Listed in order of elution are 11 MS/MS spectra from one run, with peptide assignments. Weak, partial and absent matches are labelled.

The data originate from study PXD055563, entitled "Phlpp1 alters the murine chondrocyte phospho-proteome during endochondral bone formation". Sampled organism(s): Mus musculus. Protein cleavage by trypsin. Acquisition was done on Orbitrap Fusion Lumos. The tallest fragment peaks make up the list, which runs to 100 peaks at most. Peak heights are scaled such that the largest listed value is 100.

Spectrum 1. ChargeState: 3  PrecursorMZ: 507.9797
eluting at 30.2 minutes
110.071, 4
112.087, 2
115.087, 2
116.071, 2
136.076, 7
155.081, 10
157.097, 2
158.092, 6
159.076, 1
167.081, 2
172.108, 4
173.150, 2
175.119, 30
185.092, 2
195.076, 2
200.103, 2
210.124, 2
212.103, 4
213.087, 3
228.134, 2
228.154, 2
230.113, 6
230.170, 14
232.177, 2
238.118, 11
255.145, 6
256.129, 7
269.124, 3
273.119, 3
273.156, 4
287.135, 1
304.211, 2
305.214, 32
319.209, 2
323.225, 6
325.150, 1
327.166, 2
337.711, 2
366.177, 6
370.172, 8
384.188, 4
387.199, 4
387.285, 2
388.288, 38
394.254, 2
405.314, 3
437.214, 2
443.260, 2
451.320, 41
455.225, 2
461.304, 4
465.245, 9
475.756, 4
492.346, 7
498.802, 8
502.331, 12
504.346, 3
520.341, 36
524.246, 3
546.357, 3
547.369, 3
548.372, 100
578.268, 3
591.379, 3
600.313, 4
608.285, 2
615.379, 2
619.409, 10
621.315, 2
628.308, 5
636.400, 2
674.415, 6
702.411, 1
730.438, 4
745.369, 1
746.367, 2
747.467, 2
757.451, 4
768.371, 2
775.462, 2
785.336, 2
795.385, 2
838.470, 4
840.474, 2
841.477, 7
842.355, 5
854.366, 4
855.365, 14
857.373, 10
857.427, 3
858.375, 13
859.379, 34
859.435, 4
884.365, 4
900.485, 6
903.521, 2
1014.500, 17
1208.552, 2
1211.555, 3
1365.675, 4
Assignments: y1 +K[+304.2071] = 451.320, y2 +P = 548.372, y3 +A = 619.409, y4 +Q = 747.467, b2 +K[+304.2071]S = 520.341, b4 +PG = 674.415, b4²⁺ = 337.711, b5 +T = 775.462, b6 +Q = 903.521, y4-NH3 = 730.438, b2-H2O = 502.331, b5-H2O = 757.451, b6-H2O²⁺ = 443.260, a1 = 405.314, a2 = 492.346, internal PGT-H2O = 238.118, internal PGT = 256.129, internal GTQ-H2O = 269.124, internal GTQ = 287.135, internal PGTQ = 384.188, internal PGTQA = 455.225, tag ion = 305.214
Rank 1: K[+304.2071]SPGTQAPK[+304.2071], fairly confident, 90%
Residues whose order the peaks leave open: K1-S2, P3-G4

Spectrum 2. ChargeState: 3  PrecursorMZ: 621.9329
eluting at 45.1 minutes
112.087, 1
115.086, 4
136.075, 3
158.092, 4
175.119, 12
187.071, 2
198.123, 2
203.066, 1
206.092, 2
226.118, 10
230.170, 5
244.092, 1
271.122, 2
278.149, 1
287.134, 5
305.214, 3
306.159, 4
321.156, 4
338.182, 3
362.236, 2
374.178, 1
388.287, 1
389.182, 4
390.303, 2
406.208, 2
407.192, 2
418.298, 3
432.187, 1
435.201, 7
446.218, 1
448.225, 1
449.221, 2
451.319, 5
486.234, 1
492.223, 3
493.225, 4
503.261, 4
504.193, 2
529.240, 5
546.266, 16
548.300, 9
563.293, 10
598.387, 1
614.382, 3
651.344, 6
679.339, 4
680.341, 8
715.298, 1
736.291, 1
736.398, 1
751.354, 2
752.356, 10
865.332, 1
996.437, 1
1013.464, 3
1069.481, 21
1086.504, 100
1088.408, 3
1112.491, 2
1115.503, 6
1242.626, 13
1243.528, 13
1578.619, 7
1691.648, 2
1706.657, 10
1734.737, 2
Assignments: y3 +MRE = 435.201, y6 +DGE = 736.291, y7 +E = 865.332, b1 +[+304.2071]-G = 362.236, b8 = 1243.528, y2-NH3 = 287.134, imm. R-NH3 = 112.087, tag ion = 305.214
Rank 1: [+304.2071]-GVEEEEEDGEMRE and a sodium ion in place of a proton (+21.982 Da), position not fixed by the fragments, tentative, 40%

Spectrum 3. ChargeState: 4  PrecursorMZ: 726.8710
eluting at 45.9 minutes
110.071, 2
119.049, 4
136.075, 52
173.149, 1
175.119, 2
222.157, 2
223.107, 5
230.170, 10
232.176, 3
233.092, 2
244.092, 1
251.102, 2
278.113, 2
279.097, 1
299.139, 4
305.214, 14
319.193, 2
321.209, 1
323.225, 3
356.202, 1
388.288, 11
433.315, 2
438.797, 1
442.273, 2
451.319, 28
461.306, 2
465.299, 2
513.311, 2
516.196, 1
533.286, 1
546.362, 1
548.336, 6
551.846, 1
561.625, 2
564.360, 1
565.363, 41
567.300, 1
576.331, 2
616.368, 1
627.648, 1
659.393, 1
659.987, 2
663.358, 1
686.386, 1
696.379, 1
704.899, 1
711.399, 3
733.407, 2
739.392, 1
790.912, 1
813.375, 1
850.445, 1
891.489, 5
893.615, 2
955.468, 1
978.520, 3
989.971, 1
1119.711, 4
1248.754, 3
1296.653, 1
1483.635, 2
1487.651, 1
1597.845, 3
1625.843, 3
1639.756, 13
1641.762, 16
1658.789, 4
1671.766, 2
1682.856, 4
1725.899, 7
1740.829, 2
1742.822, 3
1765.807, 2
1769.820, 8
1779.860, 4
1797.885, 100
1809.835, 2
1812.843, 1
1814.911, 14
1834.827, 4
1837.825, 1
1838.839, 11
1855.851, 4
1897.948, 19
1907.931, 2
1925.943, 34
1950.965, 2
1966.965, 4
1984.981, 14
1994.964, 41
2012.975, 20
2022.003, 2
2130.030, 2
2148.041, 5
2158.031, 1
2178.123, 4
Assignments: y1 +K[+304.2071] = 451.319, y2 +N = 565.363, y4 +YY = 891.489, y5 +S = 978.520, b2 +[+304.2071]-RK[+304.2071] = 893.615, b4 +PE = 1119.711, b5 +E = 1248.754, b6²⁺ +C[+57.0215] = 704.899, b7²⁺ +G = 733.407, b8 +C[+57.0215] = 1625.843, b9 +G = 1682.856, b9³⁺ = 561.625, b10 +D = 1797.885, b11 +Q = 1925.943, b12 +S = 2012.975, y2-NH3 = 548.336, y3-NH3 = 711.399, y3-NH3²⁺ = 356.202, b2-NH3²⁺ = 438.797, b4-NH3²⁺ = 551.846, b5-NH3²⁺ = 616.368, b6-NH3²⁺ = 696.379, b10-H2O = 1779.860, b11-H2O = 1907.931, b12-H2O = 1994.964, b13-H2O = 2158.031, a8 = 1597.845, a11 = 1897.948, a12 = 1984.981, internal SY-CO = 223.107, internal SY-H2O = 233.092, internal DQ = 244.092, internal SY = 251.102, internal YN = 278.113, imm. Y = 136.075, tag ion = 305.214
Rank 1: [+304.2071]-RK[+304.2071]PEEC[+57.0215]GC[+57.0215]GDQSYYNK[+304.2071] with an M+1 precursor, confident, 99%
Residues whose order the peaks leave open: R1-K2, P3-E4

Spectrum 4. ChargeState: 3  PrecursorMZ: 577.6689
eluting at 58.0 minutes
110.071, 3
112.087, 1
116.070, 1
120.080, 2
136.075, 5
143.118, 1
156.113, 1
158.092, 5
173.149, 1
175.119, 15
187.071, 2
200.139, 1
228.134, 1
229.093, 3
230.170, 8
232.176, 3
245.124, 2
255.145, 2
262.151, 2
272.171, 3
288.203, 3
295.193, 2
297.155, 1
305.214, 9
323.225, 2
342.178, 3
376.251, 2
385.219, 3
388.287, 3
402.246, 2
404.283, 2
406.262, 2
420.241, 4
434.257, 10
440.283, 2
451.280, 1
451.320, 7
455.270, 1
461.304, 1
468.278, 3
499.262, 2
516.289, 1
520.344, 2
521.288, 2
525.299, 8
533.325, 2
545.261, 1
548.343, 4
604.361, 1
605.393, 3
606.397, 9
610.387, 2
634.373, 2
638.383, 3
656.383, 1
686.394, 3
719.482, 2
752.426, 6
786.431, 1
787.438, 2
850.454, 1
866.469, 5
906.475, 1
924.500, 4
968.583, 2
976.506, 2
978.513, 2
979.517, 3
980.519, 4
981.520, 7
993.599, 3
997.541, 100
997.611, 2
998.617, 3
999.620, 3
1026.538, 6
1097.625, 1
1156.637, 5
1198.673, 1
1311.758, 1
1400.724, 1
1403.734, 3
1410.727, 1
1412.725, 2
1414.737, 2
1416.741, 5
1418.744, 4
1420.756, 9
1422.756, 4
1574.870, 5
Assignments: y1 +R = 175.119, y2 +P = 272.171, y5 +TYK[+304.2071] = 968.583, y6 +E = 1097.625, y7 +T = 1198.673, y8 +L = 1311.758, y8²⁺ = 656.383, b1 +[+304.2071]-D = 420.241, b2 +L = 533.325, b3 +T = 634.373, y1-NH3 = 158.092, y2-NH3 = 255.145, imm. R-NH3 = 112.087, imm. Y = 136.075, tag ion = 305.214
Rank 1: [+304.2071]-DLTETYK[+304.2071]PR, fairly confident, 85%
Residues whose order the peaks leave open: T5-K7

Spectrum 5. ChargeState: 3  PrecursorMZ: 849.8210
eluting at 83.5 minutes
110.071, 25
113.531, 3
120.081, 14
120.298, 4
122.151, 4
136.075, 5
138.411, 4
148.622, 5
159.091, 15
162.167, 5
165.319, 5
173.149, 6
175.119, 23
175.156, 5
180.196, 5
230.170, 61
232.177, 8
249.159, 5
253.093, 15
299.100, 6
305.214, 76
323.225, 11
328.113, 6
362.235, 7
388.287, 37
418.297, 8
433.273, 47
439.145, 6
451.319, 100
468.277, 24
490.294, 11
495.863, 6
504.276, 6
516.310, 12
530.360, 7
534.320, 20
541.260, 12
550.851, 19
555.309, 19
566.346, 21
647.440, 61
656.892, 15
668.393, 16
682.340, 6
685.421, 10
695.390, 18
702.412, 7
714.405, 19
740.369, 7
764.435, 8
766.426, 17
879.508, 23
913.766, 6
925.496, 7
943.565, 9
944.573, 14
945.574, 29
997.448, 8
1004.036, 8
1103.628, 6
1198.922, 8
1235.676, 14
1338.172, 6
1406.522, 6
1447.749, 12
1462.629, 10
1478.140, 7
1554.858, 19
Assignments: y1 +K[+304.2071] = 451.319, y2 +D = 566.346, y3 +E = 695.390, y4 +A = 766.426, y5 +L = 879.508, y8 +DQI = 1235.676, y10 +PN[+0.9840] = 1447.749, b1 +[+304.2071]-Y = 468.277, b2 +S = 555.309, b3 +L = 668.393, b4²⁺ +K[+304.2071] = 550.851, b6²⁺ +PN[+0.9840] = 656.892, b7²⁺ +D = 714.405, y7-NH3 = 1103.628, internal PN[+0.9840]D = 328.113, internal PN[+0.9840]DQIL = 682.340, imm. Y = 136.075, tag ion = 305.214
Rank 1: [+304.2071]-YSLK[+304.2071]PN[+0.9840]DQILAEDK[+304.2071], confident, 98%
Residues whose order the peaks leave open: P5-N6, Q8-I9

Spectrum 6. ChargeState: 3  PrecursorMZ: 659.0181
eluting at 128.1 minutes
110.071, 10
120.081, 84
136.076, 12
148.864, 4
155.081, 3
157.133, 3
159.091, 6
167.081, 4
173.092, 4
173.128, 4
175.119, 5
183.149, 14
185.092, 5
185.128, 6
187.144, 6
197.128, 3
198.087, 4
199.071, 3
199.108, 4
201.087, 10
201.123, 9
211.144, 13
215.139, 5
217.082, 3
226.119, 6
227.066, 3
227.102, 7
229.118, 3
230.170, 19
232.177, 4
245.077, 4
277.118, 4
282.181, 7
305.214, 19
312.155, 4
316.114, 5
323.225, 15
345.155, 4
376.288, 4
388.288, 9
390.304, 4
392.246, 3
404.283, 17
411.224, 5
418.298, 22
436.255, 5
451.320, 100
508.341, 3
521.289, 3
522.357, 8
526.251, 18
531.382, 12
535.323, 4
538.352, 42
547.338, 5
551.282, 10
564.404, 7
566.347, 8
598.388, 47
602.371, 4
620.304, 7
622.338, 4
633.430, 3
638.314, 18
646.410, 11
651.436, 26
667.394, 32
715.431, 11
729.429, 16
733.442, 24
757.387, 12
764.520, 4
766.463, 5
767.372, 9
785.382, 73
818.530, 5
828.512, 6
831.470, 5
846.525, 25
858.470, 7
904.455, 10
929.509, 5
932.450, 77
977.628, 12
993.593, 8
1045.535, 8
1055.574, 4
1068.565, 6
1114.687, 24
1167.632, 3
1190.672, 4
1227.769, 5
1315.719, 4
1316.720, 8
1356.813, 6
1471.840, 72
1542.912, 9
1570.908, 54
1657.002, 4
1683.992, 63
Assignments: y1 +K[+304.2071] = 451.320, y2 +F = 598.388, y3 +M = 729.429, y4 +E = 858.470, y5 +A = 929.509, b1 +[+304.2071]-M = 436.255, b2 +D = 551.282, b3 +S = 638.314, b4 +F = 785.382, b5 +F = 932.450, b6 +L = 1045.535, b3-H2O = 620.304, b4-H2O = 767.372, a4 = 757.387, a5 = 904.455, imm. F = 120.081, tag ion = 305.214
Rank 1: [+304.2071]-MDSFFLAEMFK[+304.2071] with an M+1 precursor, confident, 99%
Residues whose order the peaks leave open: none

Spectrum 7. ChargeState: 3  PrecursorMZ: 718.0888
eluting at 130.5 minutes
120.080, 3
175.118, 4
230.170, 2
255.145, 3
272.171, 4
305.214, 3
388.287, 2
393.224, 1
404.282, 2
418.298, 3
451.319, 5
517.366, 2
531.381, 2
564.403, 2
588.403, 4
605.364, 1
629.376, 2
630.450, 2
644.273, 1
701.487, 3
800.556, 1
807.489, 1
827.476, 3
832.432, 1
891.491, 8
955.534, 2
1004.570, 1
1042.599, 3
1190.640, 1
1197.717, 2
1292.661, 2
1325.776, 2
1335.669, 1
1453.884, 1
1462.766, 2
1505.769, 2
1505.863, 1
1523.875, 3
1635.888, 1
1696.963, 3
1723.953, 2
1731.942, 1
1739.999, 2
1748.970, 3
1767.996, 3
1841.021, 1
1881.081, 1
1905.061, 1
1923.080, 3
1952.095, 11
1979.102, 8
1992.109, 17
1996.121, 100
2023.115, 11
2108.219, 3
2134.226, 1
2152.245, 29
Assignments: y1 +R = 175.118, y2 +P = 272.171, y5 +PFL = 629.376, y7 +PT = 827.476, y8 +Q = 955.534, y14 = 1635.888, y15 +L = 1748.970, b1 +[+304.2071]-V = 404.282, b2 +L = 517.366, b3 +L = 630.450, b4 +A = 701.487, b5 +V = 800.556, b8 +FVE[+21.9819] = 1197.717, b9 +Q = 1325.776, b11 +PT = 1523.875, b13 +PF = 1767.996, b14 +L = 1881.081, y2-NH3 = 255.145, y11-NH3 = 1335.669, y13-NH3 = 1505.769, y15-NH3 = 1731.942, b11-H2O = 1505.863, a13 = 1739.999, prec = 2152.245, imm. F = 120.080, tag ion = 305.214
Rank 1: [+304.2071]-VLLAVFVEQPTPFLPR with a sodium ion in place of a proton (+21.982 Da) (unlocalised), fairly confident, 90%

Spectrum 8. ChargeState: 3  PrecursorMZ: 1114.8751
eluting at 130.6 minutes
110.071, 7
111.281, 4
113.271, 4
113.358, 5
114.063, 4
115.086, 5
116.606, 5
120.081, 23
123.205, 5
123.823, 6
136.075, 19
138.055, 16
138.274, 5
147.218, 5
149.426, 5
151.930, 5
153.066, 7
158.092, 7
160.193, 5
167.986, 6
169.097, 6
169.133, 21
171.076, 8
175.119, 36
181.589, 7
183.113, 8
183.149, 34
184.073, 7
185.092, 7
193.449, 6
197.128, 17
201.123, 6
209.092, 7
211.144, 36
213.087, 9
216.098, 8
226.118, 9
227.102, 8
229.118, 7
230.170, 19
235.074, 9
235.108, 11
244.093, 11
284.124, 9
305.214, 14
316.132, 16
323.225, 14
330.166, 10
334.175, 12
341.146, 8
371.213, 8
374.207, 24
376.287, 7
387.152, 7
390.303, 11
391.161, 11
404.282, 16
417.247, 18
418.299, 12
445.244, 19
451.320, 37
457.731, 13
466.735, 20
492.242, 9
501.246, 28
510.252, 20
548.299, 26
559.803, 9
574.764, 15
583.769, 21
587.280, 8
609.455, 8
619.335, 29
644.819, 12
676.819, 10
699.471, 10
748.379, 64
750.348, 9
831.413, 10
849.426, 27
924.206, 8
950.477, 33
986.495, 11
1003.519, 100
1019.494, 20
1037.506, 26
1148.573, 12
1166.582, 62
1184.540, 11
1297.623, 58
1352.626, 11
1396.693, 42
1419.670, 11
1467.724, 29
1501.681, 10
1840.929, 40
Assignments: y1 +R = 175.119, y3 +LE = 417.247, y8 = 1003.519, y9 +Y = 1166.582, y10 +M = 1297.623, y11 +V = 1396.693, y12 +A = 1467.724, y15 +PLY = 1840.929, y16²⁺ +M = 986.495, b2 +[+304.2071]-NE = 548.299, b3 +A = 619.335, b4 +E = 748.379, b5 +T = 849.426, b6 +T = 950.477, b7 +S = 1037.506, b8 +M[+15.9949] = 1184.540, b11 +VSM = 1501.681, y1-NH3 = 158.092, y9-H2O = 1148.573, b5-H2O = 831.413, b7-H2O = 1019.494, b10-H2O = 1352.626, internal PV-CO = 169.133, internal PL-CO = 183.149, internal PV = 197.128, internal PL = 211.144, internal NE-CO = 216.098, internal SM[+15.9949] = 235.074, internal YA = 235.108, internal NE = 244.093, internal SMP = 316.132, internal YAV = 334.175, internal PLY = 374.207, internal FNE = 391.161, internal PLYA = 445.244, internal PVFNE = 587.280, imm. F = 120.081, imm. Y = 136.075, tag ion = 305.214
Rank 1: [+304.2071]-NEAETTSM[+15.9949]VSMPLYAVMYPVFNELER with an M+1 precursor, fairly confident, 95%
Residues whose order the peaks leave open: N1-E2, V9-S10, P12-Y14, P19-E23, L24-E25

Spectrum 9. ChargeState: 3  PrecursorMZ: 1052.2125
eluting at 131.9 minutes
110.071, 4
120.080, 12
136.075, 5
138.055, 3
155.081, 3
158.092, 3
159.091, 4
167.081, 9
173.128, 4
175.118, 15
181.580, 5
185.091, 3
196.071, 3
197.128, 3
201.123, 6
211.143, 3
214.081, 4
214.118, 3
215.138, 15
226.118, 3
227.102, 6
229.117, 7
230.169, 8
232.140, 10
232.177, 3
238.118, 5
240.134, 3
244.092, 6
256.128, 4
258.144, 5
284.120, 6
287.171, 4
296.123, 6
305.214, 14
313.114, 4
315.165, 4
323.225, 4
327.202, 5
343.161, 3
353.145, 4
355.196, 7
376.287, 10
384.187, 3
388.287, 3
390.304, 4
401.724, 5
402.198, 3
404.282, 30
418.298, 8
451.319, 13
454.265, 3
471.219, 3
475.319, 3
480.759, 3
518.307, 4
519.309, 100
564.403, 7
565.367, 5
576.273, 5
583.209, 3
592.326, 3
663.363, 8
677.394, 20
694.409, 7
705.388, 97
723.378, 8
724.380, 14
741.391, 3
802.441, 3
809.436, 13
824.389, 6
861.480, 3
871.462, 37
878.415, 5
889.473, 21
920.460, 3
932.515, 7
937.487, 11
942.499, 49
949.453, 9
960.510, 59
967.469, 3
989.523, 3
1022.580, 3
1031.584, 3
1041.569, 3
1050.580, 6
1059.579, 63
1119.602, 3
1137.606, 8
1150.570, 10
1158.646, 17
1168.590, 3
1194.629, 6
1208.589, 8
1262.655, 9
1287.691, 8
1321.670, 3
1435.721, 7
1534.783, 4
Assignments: y1 +R = 175.118, y2 +G = 232.140, y6 = 576.273, y8 +FT = 824.389, y12 = 1208.589, y13 +I = 1321.670, y14 +N = 1435.721, y15 +V = 1534.783, b1 +[+304.2071]-L = 418.298, b2 +F = 565.367, b3 +E = 694.409, b4 +N[+0.9840] = 809.436, b5 +Q = 937.487, b6 +L = 1050.580, b7 +S = 1137.606, b8 +G = 1194.629, y1-NH3 = 158.092, b5-NH3 = 920.460, b7-H2O = 1119.602, a1 = 390.304, a6 = 1022.580, imm. F = 120.080, tag ion = 305.214
Rank 1: [+304.2071]-LFEN[+0.9840]QLSGPESIVNIGDVLFTGTADGR, fairly confident, 90%
Residues whose order the peaks leave open: P9-I12, G16-L19, F20-T21, G22-D25

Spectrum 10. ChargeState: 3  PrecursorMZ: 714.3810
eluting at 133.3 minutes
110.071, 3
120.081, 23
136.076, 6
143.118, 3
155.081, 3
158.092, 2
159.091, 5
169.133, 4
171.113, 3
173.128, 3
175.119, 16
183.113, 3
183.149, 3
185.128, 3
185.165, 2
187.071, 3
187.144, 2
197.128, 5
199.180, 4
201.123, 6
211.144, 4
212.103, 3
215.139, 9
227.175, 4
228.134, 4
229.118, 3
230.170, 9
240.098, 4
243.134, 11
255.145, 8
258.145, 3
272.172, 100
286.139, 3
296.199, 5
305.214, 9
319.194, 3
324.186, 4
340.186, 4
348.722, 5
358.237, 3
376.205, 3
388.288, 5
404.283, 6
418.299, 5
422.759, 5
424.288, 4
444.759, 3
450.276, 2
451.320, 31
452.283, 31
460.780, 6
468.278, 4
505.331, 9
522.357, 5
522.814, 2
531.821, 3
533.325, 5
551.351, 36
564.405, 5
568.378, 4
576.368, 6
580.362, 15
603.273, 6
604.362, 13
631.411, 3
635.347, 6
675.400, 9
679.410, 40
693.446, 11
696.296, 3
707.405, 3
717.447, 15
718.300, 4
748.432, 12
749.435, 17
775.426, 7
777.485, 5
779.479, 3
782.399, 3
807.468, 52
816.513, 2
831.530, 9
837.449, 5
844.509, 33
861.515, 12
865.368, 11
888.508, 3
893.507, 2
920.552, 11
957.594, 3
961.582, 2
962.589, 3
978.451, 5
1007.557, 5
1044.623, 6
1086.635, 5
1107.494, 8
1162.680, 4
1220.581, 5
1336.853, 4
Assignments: y1 +R = 175.119, y2 +P = 272.172, y5 +SED = 603.273, y6 +D = 718.300, y7 +F = 865.368, y8 +L = 978.451, y9 +E = 1107.494, y10 +L = 1220.581, b1 +[+304.2071]-F = 452.283, b2 +V = 551.351, b3 +Q = 679.410, b4 +Q = 807.468, b5 +L = 920.552, b7 +LE = 1162.680, y1-NH3 = 158.092, y2-NH3 = 255.145, a1 = 424.288, a4 = 779.479, internal LL-CO = 199.180, internal LE-CO = 215.139, internal LL = 227.175, internal VQ = 228.134, internal LE = 243.134, imm. F = 120.081, tag ion = 305.214
Rank 1: [+304.2071]-FVQQLLELFDSEDPR with an M+1 precursor, confident, 99%
Residues whose order the peaks leave open: S11-D13

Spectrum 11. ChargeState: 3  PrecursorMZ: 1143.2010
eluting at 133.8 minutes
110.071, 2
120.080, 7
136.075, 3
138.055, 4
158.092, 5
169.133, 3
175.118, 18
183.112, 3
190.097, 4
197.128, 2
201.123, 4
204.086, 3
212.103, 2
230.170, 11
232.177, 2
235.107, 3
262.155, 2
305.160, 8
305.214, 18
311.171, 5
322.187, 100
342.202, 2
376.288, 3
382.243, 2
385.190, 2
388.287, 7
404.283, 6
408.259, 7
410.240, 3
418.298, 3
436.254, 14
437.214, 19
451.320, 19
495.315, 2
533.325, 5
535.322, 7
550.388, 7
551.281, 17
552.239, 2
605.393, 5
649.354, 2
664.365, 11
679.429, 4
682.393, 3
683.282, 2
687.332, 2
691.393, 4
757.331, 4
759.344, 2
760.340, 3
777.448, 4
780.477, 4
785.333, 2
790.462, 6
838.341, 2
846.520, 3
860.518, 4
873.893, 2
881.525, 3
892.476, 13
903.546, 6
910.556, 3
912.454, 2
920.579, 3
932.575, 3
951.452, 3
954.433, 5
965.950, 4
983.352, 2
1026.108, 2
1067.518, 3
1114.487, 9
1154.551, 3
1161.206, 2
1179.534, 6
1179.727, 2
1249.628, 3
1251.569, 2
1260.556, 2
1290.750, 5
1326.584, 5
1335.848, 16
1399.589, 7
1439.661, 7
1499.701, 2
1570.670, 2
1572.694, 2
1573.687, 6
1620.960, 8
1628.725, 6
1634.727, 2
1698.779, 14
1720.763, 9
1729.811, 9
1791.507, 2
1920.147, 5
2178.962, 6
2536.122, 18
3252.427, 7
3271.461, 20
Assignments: y1 +R = 175.118, y2 +F = 322.187, y3 +D = 437.214, y4 +D = 552.239, y5 +M = 683.282, y8 +AVT = 954.433, y9 +L = 1067.518, y10 +S = 1154.551, y15 = 1698.779, y19 = 2178.962, y22 +LED = 2536.122, b1 +[+304.2071]-M = 436.254, b2 +D = 551.281, b3 +L = 664.365, b4 +I = 777.448, b5 +D = 892.476, b8 +LED = 1249.628, b12 = 1729.811, y1-NH3 = 158.092, y2-NH3 = 305.160, y11-NH3 = 1251.569, a1 = 408.259, internal SL-H2O = 183.112, internal SL = 201.123, internal DLI = 342.202, imm. F = 120.080, tag ion = 305.214
Rank 1: [+304.2071]-MDLIDLEDETIDAEVMNSLAVTMDDFR, carrying a sodium ion in place of a proton (+21.982 Da) at an undetermined site, fairly confident, 90%